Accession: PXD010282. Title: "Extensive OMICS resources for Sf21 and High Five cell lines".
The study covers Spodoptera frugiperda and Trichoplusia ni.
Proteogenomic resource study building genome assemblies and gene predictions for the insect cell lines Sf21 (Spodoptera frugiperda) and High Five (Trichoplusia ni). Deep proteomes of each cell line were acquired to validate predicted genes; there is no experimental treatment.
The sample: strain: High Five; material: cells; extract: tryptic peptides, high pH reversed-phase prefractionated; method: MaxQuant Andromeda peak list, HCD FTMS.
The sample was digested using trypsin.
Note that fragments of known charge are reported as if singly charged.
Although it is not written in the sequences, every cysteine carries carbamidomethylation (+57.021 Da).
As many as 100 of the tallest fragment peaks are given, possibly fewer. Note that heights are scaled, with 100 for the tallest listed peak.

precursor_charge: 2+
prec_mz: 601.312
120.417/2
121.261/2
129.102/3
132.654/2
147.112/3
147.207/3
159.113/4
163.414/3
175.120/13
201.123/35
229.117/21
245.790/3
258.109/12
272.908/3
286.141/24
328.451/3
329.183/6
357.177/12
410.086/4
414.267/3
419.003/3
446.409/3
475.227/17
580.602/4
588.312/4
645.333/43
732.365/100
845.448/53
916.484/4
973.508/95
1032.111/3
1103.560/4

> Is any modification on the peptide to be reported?
No, none.

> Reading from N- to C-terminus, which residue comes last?
That is arginine (R).

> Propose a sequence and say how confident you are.
  VEGALSGLGGADR	0.99

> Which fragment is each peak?
y1 175.120 | a2 201.123 | b2 229.117 | int(EGA) 258.109 | b3 286.141 | a4 329.183 | b4 357.177 | y5 475.227 | y6 588.312 | y7 645.333 | y8 732.365 | y9 845.448 | y10 916.484 | y11 973.508

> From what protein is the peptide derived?
Transcription initiation factor TFIID subunit 6 (SFRICE_005993, A0A2H1VC13, Spodoptera frugiperda), residues 410 to 422 (other genes whose proteins hold it: 2).

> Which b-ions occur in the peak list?
b2, b3 and b4.